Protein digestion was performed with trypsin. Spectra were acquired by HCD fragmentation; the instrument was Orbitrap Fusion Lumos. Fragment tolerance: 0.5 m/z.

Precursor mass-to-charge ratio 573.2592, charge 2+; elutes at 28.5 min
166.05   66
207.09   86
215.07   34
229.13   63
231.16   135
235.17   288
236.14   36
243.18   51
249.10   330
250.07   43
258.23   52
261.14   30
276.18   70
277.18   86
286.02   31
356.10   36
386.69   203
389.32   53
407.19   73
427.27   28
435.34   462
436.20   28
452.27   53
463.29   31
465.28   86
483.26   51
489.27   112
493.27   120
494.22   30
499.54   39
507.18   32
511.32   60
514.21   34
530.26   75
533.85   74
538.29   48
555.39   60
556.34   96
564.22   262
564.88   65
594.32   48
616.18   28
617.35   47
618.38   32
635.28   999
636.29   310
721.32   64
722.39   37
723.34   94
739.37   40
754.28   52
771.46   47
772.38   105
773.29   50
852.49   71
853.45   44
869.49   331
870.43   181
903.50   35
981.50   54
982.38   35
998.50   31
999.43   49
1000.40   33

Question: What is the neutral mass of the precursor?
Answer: 1144.504 Da, found by subtracting 1.00728 from the m/z and multiplying the difference by 2.

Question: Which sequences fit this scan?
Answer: EFPHPMMEK, firm

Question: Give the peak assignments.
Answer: {"y5": 635.28, "y7^2+": 435.34, "y7": 869.49, "a2": 249.10, "y5 isotope": 636.29, "precursor-H2O^2+": 564.22, "y6^2+": 386.69, "b7": 870.43, "b4-H2O": 493.27, "y6": 772.38, "b2": 277.18, "y3": 407.19, "y2": 276.18, "b6-H2O": 721.32, "b4": 511.32, "b8-H2O": 981.50, "y6-H2O": 754.28, "y2-H2O": 258.23, "a4": 483.26, "y6 isotope": 773.29, "y4": 538.29, "y5-H2O": 617.35, "b6": 739.37, "b6-H2O isotope": 722.39, "b3-H2O": 356.10, "b8-H2O isotope": 982.38, "y8-H2O": 998.50, "b4-H2O isotope": 494.22}